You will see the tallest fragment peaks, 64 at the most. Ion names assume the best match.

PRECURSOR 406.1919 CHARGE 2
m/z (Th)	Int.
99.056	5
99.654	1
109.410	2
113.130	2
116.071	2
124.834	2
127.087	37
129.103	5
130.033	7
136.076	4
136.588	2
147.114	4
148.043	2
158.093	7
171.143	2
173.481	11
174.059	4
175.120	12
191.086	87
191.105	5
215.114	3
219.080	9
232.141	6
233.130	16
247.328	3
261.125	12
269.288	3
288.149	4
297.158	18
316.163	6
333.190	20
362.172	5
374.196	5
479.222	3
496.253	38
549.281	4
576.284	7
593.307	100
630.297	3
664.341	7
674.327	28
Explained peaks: y5 593.31, a2 191.09, y4 496.25, y3 333.19, y5^2 297.16, PY-CO internal 233.13, y1 175.12, PY internal 261.13, b2 219.08, y6 664.34, y1-NH3 158.09, y5-NH3 576.28, y2 232.14, y3-NH3 316.16, PYT internal 362.17, prec-CH4SO^2 374.20, Y immonium 136.08, y5-H2O^2 288.15, y2-NH3 215.11, y4-NH3 479.22
Proposed peptides:
#1 M[Oxidation]APYTGR - high
Modifications: oxidation on M1; Molecular formula: C34H54N10O11S; Theoretical neutral mass: 810.3694 Da; Precursor mass error: -0.2 ppm; Share of listed intensity explained: 73%; From protein: F-actin cross-linking protein (MEDL_7186, A0A8S3Q5J1); Location: 860-866; Measured neutral mass: 810.369 Da

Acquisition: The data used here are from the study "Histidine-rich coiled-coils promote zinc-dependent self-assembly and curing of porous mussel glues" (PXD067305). Sample from Mytilus edulis. The proteins were cleaved with trypsin. Spectrometer: Orbitrap Fusion.